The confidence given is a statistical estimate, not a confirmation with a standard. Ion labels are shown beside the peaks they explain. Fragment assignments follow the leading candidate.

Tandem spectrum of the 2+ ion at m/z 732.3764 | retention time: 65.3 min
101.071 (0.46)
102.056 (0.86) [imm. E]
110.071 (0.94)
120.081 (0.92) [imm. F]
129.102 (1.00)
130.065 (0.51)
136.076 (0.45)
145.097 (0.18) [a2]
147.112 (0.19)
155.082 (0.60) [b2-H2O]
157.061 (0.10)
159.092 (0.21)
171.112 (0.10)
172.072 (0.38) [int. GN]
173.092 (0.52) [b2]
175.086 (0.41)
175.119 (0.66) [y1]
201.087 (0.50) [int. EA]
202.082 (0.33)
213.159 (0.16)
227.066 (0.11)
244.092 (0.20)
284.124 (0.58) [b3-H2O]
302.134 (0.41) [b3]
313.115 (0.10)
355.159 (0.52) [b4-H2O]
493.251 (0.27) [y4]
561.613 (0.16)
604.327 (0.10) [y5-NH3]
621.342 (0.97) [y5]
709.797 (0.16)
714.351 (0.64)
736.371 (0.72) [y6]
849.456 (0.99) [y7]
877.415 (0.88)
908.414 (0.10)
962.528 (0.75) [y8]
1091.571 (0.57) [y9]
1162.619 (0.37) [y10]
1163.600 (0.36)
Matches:
#1 ATEAEILDKFGNR	high
Modified residues: none
Explained intensity: 59%
Neutral mass: 1462.738 Da
Order not shown by the fragments: A1-T2, F10-N12

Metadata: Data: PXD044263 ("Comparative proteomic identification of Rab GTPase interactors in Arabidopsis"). Sample source (organism): Arabidopsis thaliana. The proteins underwent trypsin digestion. The instrument in this experiment was Q Exactive.